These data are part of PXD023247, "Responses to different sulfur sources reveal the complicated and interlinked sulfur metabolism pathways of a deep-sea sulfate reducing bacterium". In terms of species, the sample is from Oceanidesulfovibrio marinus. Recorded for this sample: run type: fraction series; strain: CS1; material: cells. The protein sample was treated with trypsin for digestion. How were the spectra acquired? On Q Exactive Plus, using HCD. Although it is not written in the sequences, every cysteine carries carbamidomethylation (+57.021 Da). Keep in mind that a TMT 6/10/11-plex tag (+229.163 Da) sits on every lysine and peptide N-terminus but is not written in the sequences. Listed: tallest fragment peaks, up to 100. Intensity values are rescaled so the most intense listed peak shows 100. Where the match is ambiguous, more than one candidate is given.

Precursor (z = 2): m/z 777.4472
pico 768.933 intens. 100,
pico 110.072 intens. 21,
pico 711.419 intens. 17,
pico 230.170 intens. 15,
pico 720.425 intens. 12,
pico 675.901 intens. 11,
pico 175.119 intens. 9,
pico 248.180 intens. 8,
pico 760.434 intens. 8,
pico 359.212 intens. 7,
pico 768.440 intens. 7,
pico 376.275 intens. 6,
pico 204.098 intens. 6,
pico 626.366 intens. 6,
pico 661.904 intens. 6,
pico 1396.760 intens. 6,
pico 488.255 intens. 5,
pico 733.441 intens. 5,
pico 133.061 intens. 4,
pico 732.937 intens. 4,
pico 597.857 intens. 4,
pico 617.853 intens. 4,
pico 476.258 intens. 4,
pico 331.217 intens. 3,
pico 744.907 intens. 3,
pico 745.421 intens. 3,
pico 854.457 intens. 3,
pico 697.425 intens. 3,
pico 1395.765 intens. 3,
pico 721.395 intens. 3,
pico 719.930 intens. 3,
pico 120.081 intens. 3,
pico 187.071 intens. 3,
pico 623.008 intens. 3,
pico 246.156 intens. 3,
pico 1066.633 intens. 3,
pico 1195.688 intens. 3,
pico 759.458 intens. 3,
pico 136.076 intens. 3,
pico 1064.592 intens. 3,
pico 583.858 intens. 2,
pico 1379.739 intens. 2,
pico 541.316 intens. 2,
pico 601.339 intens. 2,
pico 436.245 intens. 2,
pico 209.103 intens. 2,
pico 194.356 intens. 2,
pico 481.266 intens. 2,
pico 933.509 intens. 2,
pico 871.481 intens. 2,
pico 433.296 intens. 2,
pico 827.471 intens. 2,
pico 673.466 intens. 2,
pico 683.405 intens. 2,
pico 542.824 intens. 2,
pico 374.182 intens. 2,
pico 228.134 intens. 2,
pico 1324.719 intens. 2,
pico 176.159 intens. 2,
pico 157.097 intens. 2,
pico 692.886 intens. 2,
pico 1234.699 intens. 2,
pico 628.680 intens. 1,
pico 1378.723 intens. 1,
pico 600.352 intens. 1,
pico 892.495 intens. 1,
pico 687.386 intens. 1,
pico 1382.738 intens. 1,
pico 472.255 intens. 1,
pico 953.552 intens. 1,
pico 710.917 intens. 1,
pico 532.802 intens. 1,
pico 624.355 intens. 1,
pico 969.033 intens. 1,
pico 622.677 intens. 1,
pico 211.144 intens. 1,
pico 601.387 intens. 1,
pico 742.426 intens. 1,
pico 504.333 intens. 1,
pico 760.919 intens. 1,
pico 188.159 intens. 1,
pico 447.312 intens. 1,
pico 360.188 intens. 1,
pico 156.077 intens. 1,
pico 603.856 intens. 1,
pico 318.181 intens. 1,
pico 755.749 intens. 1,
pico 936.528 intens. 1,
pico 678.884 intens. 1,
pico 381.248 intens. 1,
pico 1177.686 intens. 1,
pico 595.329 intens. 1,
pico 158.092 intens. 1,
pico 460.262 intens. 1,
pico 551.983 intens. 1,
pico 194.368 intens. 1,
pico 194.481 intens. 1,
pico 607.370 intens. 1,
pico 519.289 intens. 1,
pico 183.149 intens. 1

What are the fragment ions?
768.93: prec-17(2+)
711.42: b11(2+)
230.17: intact tag
675.90: b10(2+)
359.21: b1
768.44: prec-18(2+)
204.10: y2
626.37: b9(2+)
488.26: b2
133.06: y1
597.86: b8(2+)
617.85: b9-17(2+)
476.26: b6-17(2+)
331.22: a1
854.46: b5-17
187.07: y2-17
1066.63: y10
1195.69: y11
1064.59: b7-17
541.32: b7(2+)
601.34: b3
871.48: b5
683.41: y7
228.13: internal LN
157.10: internal GV
1234.70: b9-17
953.55: y9
532.80: b7-17(2+)
211.14: internal PL
360.19: y4
936.53: y9-17
381.25: internal PLIG
1177.69: b8-17
460.26: a2
183.15: internal PL-28

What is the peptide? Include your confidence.
EELNRPLIGVAN (99%)

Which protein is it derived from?
Dihydroxy-acid dehydratase (ilvD, A0A6P1ZKK4), residues 27 to 38.